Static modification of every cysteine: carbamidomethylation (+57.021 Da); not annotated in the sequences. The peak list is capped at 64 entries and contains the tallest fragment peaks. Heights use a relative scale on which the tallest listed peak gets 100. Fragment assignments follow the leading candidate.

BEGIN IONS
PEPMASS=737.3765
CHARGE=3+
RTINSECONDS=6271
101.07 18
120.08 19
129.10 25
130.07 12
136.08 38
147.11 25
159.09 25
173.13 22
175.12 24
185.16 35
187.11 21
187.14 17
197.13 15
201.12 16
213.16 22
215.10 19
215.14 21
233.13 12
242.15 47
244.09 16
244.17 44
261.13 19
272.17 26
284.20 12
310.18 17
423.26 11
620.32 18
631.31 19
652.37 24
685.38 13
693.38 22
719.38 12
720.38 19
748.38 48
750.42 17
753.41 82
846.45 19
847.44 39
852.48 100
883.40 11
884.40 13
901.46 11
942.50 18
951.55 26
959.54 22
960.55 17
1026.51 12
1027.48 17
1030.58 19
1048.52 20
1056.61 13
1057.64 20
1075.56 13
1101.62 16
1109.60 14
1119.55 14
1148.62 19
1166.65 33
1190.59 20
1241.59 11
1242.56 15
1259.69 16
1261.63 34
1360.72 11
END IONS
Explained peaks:
ion	m/z
y1 +K	147.11
y2 +Y	310.18
y3 +L	423.26
y5 +TQ	652.37
y6 +T	753.41
y7 +V	852.48
y8 +V	951.55
y11 +GGT	1166.65
y16^2	846.45
b3 +GAI	242.15
y1-H2O	129.10
y11-H2O	1148.62
b13-H2O	1241.59
b13-NH3	1242.56
a2	101.07
imm(Y)	136.08
imm(W)	159.09
Best hit: GAIYNGPQGWGGTVVTTQLYK 99%
Monoisotopic mass: 2209.1168 Da | Precursor mass error: -4.1 ppm | Residues whose order the peaks leave open: G1-I3, Y4-N5, G6-W10, G11-T13, T17-Q18
Probably mixed in: ITGTAALELLETGGK/2 at m/z 737.41, with b2 215.14, y9 959.54, y10 1030.58, y11 1101.62, y13 1259.69

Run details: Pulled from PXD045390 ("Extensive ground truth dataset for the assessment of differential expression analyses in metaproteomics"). Protease used: trypsin. Instrument: Orbitrap Exploris 480, HCD.